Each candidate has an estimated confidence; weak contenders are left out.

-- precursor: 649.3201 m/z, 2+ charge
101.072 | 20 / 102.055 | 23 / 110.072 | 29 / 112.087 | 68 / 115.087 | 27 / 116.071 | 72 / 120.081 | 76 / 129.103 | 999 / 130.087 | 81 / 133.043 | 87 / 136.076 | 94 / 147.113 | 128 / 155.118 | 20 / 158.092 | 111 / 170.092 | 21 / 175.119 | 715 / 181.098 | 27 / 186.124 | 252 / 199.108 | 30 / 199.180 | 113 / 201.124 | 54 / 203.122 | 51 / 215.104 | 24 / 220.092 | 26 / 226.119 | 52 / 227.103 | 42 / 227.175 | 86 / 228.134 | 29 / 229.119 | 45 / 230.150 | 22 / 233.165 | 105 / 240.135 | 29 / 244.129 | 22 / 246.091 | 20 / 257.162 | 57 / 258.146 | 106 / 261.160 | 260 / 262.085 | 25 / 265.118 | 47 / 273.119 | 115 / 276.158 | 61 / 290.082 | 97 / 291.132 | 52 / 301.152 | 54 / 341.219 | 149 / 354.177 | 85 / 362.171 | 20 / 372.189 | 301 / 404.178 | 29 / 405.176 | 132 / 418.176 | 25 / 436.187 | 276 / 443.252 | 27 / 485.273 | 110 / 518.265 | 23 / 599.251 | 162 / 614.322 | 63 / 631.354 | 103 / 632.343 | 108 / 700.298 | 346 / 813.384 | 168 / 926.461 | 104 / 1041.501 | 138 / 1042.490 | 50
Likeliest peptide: AGKDLITYC(cam)EK
Match probability: 0.90
Not ruled out: n/a
Error: -9.8 ppm
Intensity explained: 51%
Cleavages seen: 8 of 10
Neutral mass: 1296.626 Da
Identified fragments: 101.072 -> a2+; 102.055 -> imm E; 129.103 -> y1-H2O+; 130.087 -> y1-NH3+; 133.043 -> imm C(cam); 136.076 -> imm Y; 147.113 -> y1+; 240.135 -> b3-NH3+; 257.162 -> b3+; 258.146 -> y2-H2O+; 276.158 -> y2+; 301.152 -> internal-GKD; 354.177 -> b4-H2O+; 372.189 -> b4+; 418.176 -> y3-H2O+; 436.187 -> y3+; 443.252 -> internal-DLIT; 485.273 -> b5+; 599.251 -> y4+; 700.298 -> y5+; 813.384 -> y6+; 926.461 -> y7+; 1041.501 -> y8+

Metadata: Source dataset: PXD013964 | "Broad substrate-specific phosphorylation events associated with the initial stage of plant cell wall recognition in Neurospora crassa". Sample source (organism): Neurospora crassa. The sample: strain: FGSC 2489; genotype: wild type; medium: Vogel's salts, pre-grown on 2% sucrose; treatment: D-galacturonic acid + L-rhamnose; dose: 1 mM each; time: 2 minute. Cleavage enzyme: trypsin. Tandem mass spectra were obtained on Q Exactive.